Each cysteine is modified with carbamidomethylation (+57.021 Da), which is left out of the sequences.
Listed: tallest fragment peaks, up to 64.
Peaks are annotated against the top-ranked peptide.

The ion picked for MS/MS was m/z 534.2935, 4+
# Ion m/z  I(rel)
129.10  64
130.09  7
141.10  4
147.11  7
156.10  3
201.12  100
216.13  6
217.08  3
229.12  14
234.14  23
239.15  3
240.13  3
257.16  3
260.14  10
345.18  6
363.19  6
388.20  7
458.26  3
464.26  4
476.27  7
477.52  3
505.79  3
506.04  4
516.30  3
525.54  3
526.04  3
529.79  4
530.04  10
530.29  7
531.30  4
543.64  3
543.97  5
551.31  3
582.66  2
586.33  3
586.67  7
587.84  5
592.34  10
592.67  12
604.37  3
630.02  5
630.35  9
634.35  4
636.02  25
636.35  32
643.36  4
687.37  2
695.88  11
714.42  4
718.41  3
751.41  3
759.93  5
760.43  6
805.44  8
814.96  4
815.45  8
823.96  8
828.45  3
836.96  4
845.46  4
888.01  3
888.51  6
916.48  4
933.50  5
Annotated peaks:
147.11: y_1 +K
234.14: y_2 +S
363.19: y_3 +E
476.27: y_4 +L
604.37: y_5 +K
718.41: y_6 +N
805.44: y_7 +S
933.50: y_8 +Q
531.30: y_9^2 +K
587.84: y_10^2 +L
695.88: y_12^2 +SE
464.26: y_12^3
759.93: y_13^2 +K
823.96: y_14^2 +Q
888.01: y_15^2 +K
592.34: y_15^3
636.02: y_16^3 +M
229.12: b_2 +DI
634.35: b_16^3
129.10: y_1-H2O
130.09: y_1-NH3
216.13: y_2-H2O
345.18: y_3-H2O
458.26: y_4-H2O
916.48: y_8-NH3
643.36: y_11-H2O^2
687.37: y_12-NH3^2
751.41: y_13-NH3^2
814.96: y_14-H2O^2
815.45: y_14-NH3^2
201.12: a_2
529.79: prec-H2O^4
530.04: prec-NH3^4
217.08: int SE
257.16: int KQ
260.14: int MK
388.20: int MKQ
516.30: int MKQK
530.29: prec-NH3^4 M+1
592.67: y_15^3 M+1
636.35: y_16^3 M+1
760.43: y_13^2 M+1
Top candidate: DIMKQKSELKQSNKLESK
Confidence: secure
Lower-ranked matches: n/a
Modified residues: none
Elemental formula: C90H160N26O31S
Calculated monoisotopic mass: 2133.1464 Da
Precursor mass error: -0.7 ppm
Share of listed intensity explained: 84%
Cleavages seen: 15 of 17
Source protein: Kinesin-like protein KIF20B isoform X1 (LOC113499871, A0A7E5W7P1)
Protein positions: 871-888
Taxon: Trichoplusia ni
Termini: one end was not made by the enzyme
Stretches of unproven order: D1-I2, S7-E8

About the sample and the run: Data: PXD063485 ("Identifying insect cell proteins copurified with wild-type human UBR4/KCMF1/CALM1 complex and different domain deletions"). Derived from Trichoplusia ni. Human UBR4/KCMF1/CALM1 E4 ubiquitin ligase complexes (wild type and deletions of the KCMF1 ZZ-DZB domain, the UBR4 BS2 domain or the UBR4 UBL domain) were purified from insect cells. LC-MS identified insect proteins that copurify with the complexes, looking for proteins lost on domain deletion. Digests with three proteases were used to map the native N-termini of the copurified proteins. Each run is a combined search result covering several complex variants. The sample: strain: High Five cells; material: purified recombinant human UBR4/KCMF1/CALM1 complex with copurified insect proteins; extract: HisTrap affinity and size-exclusion purification. Enzyme used for proteolysis: Asp-N. The instrument in this experiment was Orbitrap Exploris 480; ions were fragmented by HCD.